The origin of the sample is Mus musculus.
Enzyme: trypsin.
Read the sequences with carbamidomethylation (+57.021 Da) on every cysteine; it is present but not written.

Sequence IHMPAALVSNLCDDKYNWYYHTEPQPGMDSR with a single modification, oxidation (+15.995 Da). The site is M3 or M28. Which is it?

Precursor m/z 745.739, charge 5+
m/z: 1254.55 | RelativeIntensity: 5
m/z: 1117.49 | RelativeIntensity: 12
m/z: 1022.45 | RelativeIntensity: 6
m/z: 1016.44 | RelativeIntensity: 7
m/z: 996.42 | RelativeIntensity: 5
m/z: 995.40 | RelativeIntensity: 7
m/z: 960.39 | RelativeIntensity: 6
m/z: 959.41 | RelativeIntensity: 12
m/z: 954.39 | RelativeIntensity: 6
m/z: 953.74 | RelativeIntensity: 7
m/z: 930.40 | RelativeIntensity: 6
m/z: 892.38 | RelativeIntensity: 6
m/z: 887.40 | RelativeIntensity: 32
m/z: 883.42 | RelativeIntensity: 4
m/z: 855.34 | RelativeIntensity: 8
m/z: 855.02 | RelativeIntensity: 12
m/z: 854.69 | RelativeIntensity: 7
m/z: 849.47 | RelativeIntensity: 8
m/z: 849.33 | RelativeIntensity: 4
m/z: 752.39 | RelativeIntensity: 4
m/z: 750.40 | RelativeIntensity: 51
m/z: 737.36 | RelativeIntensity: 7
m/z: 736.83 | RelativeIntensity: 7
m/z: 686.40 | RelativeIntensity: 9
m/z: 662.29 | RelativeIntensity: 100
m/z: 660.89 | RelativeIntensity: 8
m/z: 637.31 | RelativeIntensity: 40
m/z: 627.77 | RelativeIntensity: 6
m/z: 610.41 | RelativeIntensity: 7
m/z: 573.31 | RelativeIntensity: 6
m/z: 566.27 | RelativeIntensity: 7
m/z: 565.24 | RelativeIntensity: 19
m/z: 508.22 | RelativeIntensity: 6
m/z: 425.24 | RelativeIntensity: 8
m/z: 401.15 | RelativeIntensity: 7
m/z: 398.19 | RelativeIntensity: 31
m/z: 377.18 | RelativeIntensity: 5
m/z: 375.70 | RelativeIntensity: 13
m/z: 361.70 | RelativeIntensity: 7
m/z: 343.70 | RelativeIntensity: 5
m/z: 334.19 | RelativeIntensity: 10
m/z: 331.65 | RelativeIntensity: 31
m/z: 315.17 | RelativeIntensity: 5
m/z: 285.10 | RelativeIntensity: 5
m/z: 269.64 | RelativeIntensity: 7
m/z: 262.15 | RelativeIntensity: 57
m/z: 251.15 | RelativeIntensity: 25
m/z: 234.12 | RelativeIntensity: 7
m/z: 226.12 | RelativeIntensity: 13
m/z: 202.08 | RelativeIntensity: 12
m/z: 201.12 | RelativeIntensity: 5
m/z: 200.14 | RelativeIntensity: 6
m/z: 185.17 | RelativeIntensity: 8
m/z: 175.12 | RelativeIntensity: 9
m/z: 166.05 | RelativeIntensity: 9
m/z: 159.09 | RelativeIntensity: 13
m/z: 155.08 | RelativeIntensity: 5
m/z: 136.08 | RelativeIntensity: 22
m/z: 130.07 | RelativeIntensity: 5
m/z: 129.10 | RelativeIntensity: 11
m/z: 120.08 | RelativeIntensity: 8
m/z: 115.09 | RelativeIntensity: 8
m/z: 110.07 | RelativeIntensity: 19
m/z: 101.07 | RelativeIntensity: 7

The observation of b6 at 637.31, y6 at 662.29 and b7 at 750.40 is consistent with M3 and inconsistent with M28. Modified at M3: IHM(+15.99)PAALVSNLCDDKYNWYYHTEPQPGMDSR.

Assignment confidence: confident, 99%
Labelled peaks: 101.07 immonium Q, 110.07 immonium H, 136.08 immonium Y, 155.08 internal-PG, 159.09 immonium W, 175.12 y1, 202.08 internal-SN, 226.12 internal-PQ, 251.15 b2, 262.15 y2, 285.10 internal-HM(+15.99), 315.17 internal-SNL, 331.65 y6(2+), 334.19 b3-64, 375.70 b7(2+), 377.18 y3, 398.19 b3, 401.15 internal-PGMD, 425.24 b8(2+), 508.22 y4, 565.24 y5, 566.27 b5, 573.31 b11-18(2+), 627.77 y11(2+), 637.31 b6, 662.29 y6, 686.40 b7-64, 750.40 b7, 849.47 b8, 854.69 y20(3+), 855.02 y20(3+) 13C, 887.40 y8, 892.38 y21(3+), 930.40 y22(3+), 959.41 y23(3+), 1016.44 y9, 1022.45 y16(2+), 1117.49 y10, 1254.55 y11